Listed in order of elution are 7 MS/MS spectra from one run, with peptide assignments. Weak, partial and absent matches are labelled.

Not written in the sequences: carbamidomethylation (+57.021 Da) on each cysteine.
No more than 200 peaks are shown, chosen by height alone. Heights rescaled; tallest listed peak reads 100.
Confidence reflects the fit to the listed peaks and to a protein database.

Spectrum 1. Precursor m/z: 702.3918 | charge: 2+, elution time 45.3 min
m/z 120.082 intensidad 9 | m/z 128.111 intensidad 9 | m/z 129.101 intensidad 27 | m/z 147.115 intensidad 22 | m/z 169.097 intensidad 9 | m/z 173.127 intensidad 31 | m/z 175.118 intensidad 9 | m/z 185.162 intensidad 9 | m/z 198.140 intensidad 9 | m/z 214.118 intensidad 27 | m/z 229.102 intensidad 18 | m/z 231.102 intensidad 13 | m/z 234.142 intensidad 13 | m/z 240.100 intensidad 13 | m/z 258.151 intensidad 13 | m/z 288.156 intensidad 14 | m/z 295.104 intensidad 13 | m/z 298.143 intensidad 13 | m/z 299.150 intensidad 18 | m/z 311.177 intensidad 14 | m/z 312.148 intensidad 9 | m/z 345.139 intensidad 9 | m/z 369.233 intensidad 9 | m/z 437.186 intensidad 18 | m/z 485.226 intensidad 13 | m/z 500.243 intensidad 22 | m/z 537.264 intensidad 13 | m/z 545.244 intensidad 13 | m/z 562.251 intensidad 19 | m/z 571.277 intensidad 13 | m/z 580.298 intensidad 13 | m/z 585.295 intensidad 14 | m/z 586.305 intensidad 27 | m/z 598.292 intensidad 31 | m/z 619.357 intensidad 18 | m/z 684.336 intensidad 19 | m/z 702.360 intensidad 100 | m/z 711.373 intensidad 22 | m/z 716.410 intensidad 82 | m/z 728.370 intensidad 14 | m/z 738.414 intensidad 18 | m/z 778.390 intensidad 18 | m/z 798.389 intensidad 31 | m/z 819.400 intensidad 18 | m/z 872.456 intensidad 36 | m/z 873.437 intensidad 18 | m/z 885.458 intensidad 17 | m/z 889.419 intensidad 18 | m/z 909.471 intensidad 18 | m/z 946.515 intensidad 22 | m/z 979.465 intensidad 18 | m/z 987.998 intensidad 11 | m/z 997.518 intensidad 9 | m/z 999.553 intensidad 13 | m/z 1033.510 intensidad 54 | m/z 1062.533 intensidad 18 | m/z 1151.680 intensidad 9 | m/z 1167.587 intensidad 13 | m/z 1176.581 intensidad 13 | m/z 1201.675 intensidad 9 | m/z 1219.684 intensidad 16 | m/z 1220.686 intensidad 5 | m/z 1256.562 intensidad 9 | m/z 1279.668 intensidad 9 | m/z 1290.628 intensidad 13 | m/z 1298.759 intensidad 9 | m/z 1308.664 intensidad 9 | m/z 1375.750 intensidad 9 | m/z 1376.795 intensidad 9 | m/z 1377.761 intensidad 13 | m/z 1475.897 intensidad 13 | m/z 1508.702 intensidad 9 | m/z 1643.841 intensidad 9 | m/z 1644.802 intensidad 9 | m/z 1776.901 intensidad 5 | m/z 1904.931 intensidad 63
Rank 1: unknown

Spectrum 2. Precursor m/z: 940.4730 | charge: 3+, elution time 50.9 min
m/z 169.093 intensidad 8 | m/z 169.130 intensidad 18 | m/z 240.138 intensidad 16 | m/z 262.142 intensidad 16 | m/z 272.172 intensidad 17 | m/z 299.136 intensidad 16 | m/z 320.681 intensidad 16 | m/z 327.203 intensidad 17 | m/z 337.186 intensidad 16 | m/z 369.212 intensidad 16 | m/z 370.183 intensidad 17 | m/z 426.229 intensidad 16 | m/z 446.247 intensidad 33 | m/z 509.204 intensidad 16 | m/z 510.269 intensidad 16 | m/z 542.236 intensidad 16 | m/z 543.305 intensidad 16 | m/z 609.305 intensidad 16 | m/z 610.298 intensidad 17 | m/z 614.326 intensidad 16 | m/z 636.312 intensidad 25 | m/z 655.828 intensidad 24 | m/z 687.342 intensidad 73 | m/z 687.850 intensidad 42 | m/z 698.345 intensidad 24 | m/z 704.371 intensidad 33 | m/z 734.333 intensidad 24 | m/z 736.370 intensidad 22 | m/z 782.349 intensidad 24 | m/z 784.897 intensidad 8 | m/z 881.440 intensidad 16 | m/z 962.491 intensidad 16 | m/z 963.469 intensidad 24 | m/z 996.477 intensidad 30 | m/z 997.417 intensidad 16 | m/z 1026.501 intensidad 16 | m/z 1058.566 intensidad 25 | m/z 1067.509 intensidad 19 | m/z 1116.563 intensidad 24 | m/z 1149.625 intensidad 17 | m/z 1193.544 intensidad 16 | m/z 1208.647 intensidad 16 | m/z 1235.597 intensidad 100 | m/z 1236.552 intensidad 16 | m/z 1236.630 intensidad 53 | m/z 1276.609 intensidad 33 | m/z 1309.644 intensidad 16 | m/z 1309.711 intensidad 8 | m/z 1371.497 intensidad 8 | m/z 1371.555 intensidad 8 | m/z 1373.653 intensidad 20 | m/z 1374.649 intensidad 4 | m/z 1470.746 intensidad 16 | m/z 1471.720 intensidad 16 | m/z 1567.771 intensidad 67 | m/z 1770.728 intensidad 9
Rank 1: none found

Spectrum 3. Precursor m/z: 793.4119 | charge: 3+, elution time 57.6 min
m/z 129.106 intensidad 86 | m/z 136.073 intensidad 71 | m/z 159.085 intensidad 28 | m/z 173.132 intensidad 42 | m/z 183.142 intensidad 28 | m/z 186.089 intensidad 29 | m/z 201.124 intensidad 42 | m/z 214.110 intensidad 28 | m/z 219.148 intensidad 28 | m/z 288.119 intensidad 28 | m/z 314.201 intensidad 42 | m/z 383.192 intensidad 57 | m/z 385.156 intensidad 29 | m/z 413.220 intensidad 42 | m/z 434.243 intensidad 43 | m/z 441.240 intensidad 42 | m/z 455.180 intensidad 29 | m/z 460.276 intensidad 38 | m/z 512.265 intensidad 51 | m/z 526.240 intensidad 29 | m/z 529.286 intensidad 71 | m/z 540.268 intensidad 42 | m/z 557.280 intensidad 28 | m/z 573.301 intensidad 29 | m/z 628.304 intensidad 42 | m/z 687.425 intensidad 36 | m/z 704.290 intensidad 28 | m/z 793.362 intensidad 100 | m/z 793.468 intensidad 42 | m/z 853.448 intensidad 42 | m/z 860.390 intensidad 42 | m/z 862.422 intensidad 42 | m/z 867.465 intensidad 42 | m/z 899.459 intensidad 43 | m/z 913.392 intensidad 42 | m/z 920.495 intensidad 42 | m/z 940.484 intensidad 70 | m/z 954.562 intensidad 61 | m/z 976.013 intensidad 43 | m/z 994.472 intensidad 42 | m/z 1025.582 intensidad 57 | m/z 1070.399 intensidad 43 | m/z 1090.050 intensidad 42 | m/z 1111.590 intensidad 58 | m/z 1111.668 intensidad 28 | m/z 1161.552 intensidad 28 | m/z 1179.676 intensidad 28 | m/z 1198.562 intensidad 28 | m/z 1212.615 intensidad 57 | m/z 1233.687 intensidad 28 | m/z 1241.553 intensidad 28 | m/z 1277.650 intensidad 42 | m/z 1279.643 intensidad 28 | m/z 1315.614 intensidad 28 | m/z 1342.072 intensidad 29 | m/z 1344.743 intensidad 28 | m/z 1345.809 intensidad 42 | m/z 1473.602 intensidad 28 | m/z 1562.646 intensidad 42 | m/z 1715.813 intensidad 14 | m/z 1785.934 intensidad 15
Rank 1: ANLEAPDVDIKTPDVNINAPSGK - 0.90
Bond coverage: 6 of 22
Protein match: Neuroblast differentiation-associated protein AHNAK-like (LOC109070469, A0A9Q9Z0N9)
Species: Cyprinus carpio
Order taken from the database: A1-N2, L3-E4, P6-K11, P13-I17, N18-K23
Annotation: 940.484 is y18++, 1111.590 is y11, 1212.615 is y12, 976.013 is y19++, 441.240 is y5-H2O, 186.089 is b2, 573.301 is y6

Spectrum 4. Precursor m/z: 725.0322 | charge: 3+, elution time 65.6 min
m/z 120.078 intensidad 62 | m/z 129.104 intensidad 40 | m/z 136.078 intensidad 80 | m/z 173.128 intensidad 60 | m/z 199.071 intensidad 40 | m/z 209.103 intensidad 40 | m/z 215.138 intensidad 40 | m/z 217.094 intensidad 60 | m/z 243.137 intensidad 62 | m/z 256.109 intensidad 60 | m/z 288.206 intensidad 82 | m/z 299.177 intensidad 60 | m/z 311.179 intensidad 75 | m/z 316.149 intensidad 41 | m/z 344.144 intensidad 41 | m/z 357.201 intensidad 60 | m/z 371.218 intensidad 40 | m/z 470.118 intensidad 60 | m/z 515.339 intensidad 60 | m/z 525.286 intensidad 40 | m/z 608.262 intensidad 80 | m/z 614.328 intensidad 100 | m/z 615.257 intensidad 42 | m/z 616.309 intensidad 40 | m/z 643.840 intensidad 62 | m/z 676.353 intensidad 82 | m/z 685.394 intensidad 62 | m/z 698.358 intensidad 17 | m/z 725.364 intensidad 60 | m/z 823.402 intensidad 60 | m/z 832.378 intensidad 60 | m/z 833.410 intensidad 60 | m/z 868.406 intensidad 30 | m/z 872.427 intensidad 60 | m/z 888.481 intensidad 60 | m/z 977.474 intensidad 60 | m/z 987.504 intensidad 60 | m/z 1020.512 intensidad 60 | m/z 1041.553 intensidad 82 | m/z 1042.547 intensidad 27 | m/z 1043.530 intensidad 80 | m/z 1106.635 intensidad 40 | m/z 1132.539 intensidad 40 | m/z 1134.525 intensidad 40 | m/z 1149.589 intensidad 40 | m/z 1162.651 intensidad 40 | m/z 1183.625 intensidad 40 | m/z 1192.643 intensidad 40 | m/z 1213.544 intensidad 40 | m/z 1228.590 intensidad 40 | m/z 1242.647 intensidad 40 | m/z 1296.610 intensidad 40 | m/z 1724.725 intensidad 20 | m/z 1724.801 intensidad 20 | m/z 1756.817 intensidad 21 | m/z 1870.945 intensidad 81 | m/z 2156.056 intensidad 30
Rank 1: unidentified

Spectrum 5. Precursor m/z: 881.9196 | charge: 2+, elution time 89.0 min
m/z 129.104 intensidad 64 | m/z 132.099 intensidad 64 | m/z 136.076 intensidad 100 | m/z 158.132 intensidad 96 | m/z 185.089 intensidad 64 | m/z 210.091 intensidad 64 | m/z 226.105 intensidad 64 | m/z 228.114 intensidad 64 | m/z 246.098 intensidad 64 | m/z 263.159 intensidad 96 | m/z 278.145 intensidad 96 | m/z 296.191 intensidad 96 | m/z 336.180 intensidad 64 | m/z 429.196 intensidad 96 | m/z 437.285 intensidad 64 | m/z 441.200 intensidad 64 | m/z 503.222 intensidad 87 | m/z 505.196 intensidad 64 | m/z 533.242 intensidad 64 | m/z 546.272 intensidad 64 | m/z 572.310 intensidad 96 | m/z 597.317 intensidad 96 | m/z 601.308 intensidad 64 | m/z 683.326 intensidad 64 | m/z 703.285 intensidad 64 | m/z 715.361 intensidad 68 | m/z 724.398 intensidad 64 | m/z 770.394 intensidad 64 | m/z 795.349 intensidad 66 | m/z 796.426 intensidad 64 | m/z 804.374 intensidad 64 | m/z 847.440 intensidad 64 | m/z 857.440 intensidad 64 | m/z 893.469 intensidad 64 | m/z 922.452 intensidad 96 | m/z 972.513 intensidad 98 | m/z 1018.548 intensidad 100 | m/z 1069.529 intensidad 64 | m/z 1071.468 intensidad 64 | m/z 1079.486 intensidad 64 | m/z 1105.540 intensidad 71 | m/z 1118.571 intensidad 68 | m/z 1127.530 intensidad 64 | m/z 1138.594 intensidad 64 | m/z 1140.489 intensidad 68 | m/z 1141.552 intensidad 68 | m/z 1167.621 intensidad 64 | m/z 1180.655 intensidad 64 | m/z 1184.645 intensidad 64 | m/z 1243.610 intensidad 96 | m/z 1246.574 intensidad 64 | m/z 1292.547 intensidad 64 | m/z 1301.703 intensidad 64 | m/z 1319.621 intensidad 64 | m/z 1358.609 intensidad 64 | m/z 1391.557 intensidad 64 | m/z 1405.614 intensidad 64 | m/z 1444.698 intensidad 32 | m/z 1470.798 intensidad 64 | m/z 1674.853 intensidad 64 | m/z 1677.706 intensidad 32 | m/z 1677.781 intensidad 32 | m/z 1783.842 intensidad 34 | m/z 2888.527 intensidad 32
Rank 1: not identified

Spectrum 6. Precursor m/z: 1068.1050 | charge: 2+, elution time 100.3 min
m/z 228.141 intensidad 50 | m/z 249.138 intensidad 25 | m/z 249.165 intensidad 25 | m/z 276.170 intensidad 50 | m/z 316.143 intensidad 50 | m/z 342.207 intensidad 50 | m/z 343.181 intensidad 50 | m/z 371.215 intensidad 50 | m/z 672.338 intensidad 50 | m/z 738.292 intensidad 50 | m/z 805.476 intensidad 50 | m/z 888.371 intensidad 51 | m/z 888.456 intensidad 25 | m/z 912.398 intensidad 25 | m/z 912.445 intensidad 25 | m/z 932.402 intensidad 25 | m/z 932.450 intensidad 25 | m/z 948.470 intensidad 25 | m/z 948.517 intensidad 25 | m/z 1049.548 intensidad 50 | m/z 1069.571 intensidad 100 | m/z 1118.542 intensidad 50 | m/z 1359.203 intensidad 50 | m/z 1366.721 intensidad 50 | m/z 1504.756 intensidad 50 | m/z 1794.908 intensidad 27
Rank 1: unassigned

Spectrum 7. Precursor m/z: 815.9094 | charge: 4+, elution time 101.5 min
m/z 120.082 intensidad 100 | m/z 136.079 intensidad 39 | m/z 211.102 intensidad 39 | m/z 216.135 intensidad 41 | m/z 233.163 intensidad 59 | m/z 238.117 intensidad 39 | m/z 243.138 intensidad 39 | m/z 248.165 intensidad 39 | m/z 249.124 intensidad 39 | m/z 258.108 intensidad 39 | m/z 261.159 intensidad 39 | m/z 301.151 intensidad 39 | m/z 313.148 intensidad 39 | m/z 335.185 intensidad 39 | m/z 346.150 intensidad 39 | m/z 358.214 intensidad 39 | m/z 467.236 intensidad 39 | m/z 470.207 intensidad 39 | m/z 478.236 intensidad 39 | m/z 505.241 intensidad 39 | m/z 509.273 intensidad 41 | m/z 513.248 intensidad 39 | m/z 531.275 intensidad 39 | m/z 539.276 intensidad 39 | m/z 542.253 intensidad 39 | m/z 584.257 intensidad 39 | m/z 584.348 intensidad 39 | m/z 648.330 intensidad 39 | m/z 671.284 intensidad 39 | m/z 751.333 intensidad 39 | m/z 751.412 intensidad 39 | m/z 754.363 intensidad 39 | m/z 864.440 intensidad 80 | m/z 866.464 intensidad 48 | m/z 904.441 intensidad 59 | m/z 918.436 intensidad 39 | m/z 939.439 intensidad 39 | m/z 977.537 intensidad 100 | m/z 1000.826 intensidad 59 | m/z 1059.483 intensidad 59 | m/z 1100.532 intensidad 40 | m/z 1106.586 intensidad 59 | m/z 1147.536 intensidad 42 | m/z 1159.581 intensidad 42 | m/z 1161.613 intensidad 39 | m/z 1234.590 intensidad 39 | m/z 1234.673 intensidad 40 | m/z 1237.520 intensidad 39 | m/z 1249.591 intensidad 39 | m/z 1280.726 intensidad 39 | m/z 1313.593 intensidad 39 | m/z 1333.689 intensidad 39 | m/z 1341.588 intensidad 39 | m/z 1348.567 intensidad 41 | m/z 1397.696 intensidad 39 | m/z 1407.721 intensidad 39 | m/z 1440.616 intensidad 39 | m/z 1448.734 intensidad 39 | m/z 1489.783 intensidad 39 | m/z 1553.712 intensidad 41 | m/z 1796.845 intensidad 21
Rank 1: no peptide assigned

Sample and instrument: Sample origin: Cyprinus carpio. The study examines how common carp skin mucus proteins change after exposure to the ciliate parasite Ichthyophthirius multifiliis. Fish were exposed by cohabitation with naturally infected gourami, and their skin mucus was sampled at 1 and 9 days post-exposure, alongside non-exposed controls (3 fish per group). Mucus solubilized in urea/thiourea/CHAPS lysis buffer, sonicated; 1D SDS-PAGE, silver staining, in-gel trypsin digestion; nano-LC on a 25 cm PepMap C18 column, TripleTOF 5600+ with IDA library runs and SWATH quantification. The sample was digested using trypsin. Instrument used: TripleTOF 5600.